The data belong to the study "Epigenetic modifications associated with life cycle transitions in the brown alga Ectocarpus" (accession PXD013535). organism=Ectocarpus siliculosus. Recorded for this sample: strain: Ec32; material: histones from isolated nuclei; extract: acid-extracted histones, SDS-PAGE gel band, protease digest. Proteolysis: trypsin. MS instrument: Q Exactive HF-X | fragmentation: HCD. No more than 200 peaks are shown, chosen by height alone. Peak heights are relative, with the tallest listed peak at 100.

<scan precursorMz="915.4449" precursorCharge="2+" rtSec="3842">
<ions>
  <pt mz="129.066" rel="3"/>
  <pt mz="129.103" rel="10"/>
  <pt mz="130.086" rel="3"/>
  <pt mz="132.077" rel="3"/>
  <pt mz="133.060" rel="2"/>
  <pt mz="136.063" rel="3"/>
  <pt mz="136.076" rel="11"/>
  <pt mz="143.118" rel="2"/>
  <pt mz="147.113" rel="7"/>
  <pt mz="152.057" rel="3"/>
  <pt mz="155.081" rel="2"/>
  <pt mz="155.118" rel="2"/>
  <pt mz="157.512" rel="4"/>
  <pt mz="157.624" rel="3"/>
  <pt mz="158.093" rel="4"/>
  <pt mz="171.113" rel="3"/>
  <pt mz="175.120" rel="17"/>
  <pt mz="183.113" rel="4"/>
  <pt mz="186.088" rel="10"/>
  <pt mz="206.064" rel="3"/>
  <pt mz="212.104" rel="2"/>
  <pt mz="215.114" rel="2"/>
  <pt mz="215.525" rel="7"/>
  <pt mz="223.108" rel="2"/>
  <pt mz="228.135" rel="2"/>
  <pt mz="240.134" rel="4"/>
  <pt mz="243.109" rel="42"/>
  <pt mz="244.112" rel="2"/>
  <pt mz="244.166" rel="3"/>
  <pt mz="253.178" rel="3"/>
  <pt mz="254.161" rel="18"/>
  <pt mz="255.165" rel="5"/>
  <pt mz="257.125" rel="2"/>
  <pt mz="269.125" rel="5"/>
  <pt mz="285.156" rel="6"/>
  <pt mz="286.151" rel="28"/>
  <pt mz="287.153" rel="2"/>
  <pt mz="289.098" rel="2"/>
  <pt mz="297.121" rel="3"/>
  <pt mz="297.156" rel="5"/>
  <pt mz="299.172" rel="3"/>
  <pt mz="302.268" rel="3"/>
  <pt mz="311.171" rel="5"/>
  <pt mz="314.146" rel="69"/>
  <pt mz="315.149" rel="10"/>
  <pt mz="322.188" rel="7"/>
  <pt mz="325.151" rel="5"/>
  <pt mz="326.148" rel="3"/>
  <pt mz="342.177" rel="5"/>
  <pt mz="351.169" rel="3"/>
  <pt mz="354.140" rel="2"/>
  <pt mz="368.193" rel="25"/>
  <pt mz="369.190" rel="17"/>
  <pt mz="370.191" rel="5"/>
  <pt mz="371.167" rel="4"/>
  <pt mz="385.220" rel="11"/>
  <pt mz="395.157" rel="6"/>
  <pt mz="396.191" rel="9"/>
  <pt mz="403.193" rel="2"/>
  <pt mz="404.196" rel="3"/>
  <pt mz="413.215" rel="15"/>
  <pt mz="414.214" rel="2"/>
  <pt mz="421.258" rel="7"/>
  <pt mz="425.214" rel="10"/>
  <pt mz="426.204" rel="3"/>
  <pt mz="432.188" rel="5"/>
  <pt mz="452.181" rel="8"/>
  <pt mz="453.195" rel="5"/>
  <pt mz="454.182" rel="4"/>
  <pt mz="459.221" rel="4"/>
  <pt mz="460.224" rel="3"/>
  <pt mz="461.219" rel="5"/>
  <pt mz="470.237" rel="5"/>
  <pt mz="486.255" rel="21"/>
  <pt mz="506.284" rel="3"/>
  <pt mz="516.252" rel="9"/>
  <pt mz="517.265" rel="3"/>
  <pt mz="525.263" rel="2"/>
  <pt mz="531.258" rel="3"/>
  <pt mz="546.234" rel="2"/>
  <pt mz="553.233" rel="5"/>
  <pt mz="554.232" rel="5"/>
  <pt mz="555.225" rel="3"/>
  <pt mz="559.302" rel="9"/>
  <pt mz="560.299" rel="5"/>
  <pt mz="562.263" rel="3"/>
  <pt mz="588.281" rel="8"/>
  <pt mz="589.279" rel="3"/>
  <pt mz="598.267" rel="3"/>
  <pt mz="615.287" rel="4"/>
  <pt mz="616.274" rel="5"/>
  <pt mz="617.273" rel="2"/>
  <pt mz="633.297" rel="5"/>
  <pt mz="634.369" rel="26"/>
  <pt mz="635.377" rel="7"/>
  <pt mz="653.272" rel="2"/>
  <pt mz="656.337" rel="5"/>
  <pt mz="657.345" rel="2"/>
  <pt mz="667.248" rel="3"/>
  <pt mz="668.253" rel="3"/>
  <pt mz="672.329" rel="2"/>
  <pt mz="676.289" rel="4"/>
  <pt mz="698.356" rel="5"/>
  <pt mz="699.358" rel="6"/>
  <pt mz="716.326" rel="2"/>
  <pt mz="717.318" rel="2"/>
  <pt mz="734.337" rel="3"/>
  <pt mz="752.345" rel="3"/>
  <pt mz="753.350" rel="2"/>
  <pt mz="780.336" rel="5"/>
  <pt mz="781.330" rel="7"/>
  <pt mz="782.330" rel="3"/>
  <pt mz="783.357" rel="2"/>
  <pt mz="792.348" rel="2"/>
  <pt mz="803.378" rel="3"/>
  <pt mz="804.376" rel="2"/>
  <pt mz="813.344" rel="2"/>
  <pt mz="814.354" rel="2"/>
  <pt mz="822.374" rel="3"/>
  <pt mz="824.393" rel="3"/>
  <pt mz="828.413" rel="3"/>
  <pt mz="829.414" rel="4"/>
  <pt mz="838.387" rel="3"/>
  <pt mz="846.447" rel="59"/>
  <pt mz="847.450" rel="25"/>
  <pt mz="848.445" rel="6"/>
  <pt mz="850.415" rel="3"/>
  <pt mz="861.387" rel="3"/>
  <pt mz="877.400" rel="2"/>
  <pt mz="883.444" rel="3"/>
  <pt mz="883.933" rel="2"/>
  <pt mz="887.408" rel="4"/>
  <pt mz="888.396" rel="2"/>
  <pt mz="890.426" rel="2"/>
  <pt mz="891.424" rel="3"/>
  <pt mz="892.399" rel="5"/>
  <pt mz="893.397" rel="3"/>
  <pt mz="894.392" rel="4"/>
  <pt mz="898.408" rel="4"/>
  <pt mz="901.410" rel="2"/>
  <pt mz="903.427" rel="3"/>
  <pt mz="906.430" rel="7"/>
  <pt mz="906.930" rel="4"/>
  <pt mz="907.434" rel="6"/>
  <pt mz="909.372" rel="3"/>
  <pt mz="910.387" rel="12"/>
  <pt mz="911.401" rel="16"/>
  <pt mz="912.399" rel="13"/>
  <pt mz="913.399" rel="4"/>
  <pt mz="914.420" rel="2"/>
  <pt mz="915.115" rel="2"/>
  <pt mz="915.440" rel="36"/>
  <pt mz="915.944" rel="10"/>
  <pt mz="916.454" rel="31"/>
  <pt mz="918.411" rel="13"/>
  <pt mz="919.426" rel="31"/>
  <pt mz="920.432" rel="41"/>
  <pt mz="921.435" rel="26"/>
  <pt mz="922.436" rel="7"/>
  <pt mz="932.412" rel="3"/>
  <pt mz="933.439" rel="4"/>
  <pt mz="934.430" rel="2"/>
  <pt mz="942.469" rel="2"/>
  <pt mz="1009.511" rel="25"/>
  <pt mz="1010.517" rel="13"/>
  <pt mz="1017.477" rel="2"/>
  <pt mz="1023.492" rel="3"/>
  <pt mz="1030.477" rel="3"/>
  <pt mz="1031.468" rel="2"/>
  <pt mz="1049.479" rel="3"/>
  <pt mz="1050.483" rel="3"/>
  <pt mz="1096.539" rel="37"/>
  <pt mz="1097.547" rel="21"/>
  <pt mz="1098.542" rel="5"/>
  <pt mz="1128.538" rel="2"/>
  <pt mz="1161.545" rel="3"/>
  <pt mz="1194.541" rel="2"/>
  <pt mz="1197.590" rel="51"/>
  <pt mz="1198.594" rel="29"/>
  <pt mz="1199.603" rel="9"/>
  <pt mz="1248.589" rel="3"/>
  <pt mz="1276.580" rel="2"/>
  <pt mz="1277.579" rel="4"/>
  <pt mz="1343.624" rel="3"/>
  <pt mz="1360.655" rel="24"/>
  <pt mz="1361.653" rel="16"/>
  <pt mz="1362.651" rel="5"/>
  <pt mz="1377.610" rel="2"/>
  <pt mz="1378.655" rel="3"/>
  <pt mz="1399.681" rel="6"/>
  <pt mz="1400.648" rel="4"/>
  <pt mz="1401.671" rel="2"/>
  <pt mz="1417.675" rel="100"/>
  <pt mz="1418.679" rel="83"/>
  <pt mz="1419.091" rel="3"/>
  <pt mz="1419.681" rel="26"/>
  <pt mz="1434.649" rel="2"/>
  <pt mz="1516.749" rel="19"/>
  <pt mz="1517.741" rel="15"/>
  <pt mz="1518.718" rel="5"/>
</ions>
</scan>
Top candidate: GANAVGYTSYPDNVVFR
Estimated probability: 99%
Not ruled out: n/a
Mass error: +0.5 ppm
Intensity explained: 56%
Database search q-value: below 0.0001
Protein: Pyruvate carboxylase (PYC, D8LCR8)
Peak assignments: {"129.066": "b2", "136.076": "immonium Y", "143.118": "int(AV-28)", "158.093": "y1-17", "171.113": "int(AV)", "175.120": "y1", "186.088": "int(AN)", "215.114": "a3", "228.135": "int(AVG)", "243.109": "b3", "244.112": "b3 13C", "257.125": "int(ANA)", "285.156": "int(NAV)", "286.151": "a4", "287.153": "a4 13C", "297.121": "b4-17", "314.146": "b4", "315.149": "b4 13C", "322.188": "y2", "342.177": "int(NAVG)", "385.220": "a5", "396.191": "b5-17", "413.215": "b5", "421.258": "y3", "470.237": "b6", "615.287": "b7-18", "616.274": "b7-17", "617.273": "b7-17 13C", "633.297": "b7", "634.369": "y5", "635.377": "y5 13C", "717.318": "b8-17", "803.378": "b9-18", "804.376": "b9-18 13C", "829.414": "y7-17", "846.447": "y7", "847.450": "y7 13C", "915.440": "p(2+)", "915.944": "p(2+) 13C", "1009.511": "y8", "1010.517": "y8 13C", "1096.539": "y9", "1097.547": "y9 13C", "1098.542": "y9 13C2", "1197.590": "y10", "1198.594": "y10 13C", "1199.603": "y10 13C2", "1343.624": "y11-17", "1360.655": "y11", "1361.653": "y11 13C", "1362.651": "y11 13C2", "1400.648": "y12-17", "1417.675": "y12", "1418.679": "y12 13C", "1419.681": "y12 13C2", "1516.749": "y13", "1517.741": "y13 13C"}